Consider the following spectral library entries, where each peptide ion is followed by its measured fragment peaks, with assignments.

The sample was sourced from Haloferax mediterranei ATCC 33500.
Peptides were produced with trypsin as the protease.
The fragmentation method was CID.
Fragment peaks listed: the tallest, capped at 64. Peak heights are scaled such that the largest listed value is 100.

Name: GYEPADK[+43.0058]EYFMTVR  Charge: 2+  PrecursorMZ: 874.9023
1399.660(10) "y11";1382.647(3) "y11-17";1376.550(3);1356.668(6);1186.575(5);1116.545(3) "y8";
1104.466(5);1051.402(6);1030.386(4);991.506(5);991.405(5);945.444(14) "y7";
933.384(5) "b8";869.745(6);865.892(9) "prec-18(2+)";860.083(4);854.384(4);854.306(5);
853.394(41);849.945(5);847.330(9);844.389(9);843.416(6);840.748(9);
816.395(10) "y6";765.358(12) "y12(2+)+i";764.854(9) "y12(2+)";757.326(4);701.349(16);700.915(4);
700.336(100) "y11(2+)";691.820(12) "y11-17(2+)";678.833(39);627.240(6);609.241(5);567.234(6);
506.270(4) "y4";482.203(5);458.994(3);438.194(7);412.220(7);412.176(9);
376.206(6);375.234(10) "y3";350.130(18) "b3";341.135(5);304.159(5);301.180(5);
284.118(8);258.106(6);221.091(19) "b2";196.068(4);195.098(8);193.096(29) "a2";
188.073(6);186.122(8);175.118(25) "y1";169.093(6);136.075(9) "immonium Y";127.086(4);
120.076(6);102.053(4) "immonium E";86.095(10);72.081(5) "immonium V"
Probability: 0.90